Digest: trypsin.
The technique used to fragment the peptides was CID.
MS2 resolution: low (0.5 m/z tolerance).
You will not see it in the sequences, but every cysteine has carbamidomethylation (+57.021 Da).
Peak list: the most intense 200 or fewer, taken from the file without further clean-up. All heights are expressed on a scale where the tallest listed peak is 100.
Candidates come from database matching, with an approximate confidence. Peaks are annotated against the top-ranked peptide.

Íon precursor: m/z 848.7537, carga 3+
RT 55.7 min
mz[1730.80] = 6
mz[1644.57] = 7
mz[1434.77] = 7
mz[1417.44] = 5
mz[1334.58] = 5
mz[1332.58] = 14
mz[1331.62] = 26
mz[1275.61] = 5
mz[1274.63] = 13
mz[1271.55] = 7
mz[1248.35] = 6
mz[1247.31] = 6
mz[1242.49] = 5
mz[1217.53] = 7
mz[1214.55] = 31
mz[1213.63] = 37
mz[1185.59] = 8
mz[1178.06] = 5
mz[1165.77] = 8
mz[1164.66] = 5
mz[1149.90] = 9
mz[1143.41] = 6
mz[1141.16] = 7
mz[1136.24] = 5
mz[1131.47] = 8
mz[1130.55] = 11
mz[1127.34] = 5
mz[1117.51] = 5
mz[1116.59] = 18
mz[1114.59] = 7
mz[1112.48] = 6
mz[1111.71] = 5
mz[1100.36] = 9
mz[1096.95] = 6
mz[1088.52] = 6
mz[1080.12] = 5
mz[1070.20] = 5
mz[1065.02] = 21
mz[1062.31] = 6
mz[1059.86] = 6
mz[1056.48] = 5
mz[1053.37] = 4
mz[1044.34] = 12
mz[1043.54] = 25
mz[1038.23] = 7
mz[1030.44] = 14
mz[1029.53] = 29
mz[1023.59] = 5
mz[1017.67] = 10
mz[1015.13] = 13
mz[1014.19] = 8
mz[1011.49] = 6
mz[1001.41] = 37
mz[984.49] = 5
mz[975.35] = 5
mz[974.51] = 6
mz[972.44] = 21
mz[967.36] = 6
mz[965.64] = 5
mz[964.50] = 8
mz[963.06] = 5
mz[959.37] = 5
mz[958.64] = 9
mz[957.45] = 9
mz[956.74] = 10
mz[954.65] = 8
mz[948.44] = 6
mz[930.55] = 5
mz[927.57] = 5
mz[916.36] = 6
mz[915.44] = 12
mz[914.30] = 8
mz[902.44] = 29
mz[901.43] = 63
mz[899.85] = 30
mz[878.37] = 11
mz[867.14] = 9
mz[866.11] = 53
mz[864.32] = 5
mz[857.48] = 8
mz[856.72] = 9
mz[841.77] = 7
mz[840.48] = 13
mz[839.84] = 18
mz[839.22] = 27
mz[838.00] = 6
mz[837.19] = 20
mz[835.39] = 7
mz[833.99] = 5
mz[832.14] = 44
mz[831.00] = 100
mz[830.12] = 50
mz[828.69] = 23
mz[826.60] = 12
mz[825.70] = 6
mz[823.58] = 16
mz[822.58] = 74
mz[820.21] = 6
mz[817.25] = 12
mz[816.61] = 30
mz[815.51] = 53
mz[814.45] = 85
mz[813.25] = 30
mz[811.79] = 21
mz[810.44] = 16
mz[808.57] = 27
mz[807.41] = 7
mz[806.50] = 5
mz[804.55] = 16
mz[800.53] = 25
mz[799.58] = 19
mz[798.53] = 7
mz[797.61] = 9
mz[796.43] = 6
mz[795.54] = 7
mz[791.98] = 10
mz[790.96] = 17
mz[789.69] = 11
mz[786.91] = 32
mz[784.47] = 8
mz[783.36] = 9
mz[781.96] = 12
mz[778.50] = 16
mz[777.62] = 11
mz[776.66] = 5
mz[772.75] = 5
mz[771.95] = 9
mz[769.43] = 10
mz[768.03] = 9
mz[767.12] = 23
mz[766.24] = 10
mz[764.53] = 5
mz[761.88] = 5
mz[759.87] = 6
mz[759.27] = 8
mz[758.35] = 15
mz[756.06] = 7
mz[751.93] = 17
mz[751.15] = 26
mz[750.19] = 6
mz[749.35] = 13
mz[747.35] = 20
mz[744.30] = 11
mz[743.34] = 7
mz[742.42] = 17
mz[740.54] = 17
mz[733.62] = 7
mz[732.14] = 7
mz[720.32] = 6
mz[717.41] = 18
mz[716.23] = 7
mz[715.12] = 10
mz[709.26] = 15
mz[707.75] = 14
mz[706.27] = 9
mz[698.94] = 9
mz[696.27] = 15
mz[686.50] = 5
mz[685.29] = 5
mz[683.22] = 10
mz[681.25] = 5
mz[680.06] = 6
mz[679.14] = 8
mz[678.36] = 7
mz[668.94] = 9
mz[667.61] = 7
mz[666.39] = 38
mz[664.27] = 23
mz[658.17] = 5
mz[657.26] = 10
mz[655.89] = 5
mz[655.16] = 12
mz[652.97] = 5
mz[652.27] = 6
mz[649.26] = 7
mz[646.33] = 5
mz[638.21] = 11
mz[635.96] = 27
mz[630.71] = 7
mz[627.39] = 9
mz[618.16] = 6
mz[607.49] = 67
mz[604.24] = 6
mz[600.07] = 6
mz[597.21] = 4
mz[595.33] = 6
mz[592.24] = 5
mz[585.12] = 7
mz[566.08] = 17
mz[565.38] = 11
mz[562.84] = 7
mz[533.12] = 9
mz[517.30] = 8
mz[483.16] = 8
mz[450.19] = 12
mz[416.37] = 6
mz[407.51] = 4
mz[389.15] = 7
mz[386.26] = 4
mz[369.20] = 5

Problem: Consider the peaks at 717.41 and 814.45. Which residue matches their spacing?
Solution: Gap 97.04: proline (P), residue mass 97.05.

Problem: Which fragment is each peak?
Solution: 517.30: y(5), 607.49: y(13)++, 635.96: y(14)++, 657.26: b(14)-H2O++, 664.27: y(15)++, 666.39: b(14)++, 707.75: y(16)++, 715.12: b(15)++, 717.41: y(7), 747.35: b(6), 749.35: b(16)-H2O++, 758.35: b(16)++, 786.91: y(18)++ or b(17)++, 813.25: b(18)-H2O++, 814.45: y(8), 822.58: b(18)++, 866.11: b(19)++, 901.43: y(9), 902.44: y(9) iso1, 915.44: b(8), 916.36: b(8) iso1, 972.44: b(9) or y(10), 1011.49: y(11)-H2O, 1029.53: y(11), 1030.44: y(11) iso1, 1043.54: b(10), 1044.34: b(10) iso1, 1065.02: b(23)++, 1080.12: y(24)++, 1112.48: b(11)-H2O, 1116.59: y(12), 1117.51: y(12) iso1, 1130.55: b(11), 1131.47: b(11) iso1, 1185.59: b(26)++, 1213.63: y(13), 1214.55: y(13) iso1, 1217.53: b(12), 1274.63: b(13), 1275.61: b(13) iso1, 1331.62: b(14), 1332.58: b(14) iso1, 1730.80: b(19)

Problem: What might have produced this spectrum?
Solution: FTHFVDPAGASSGGPSGASPSLTGLAR (secure)

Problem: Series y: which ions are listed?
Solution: y5, y7, y8, y9, y11, y12, y13, y14, y15, y16 and y24.

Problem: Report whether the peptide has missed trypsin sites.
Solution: None.

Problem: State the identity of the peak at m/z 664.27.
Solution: The ion y(15)++ accounts for m/z 664.27: the last 15 residues (GGPSGASPSLTGLAR), charge 2+.